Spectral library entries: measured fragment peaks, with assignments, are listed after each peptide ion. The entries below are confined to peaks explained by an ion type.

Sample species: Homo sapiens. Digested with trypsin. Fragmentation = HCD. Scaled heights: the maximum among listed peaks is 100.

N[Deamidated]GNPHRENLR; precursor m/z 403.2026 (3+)
<pre>
110.07(3.0) (Imm-H)
145.06(5.6) (a2)
158.09(4.4) (y1-NH3)
172.07(3.3) (internal GN)
173.06(9.0) (b2)
175.12(24.5) (y1)
287.10(3.0) (b3)
288.20(14.6) (y2)
307.84(12.0) (y7³⁺)
344.20(11.5) (y5²⁺)
385.22(3.9) (y3-NH3)
412.73(21.8) (y6²⁺)
452.74(16.8) (y7-NH3²⁺)
461.25(100.0) (y7²⁺)
509.76(3.5) (y8-NH3²⁺)
518.28(11.5) (y8²⁺)
531.29(5.2) (y4)
538.27(4.1) (y9-NH3²⁺)
546.79(28.5) (y9²⁺)
670.36(4.7) (y5-NH3)
807.42(3.9) (y6-NH3)
</pre>
Estimated probability: 99%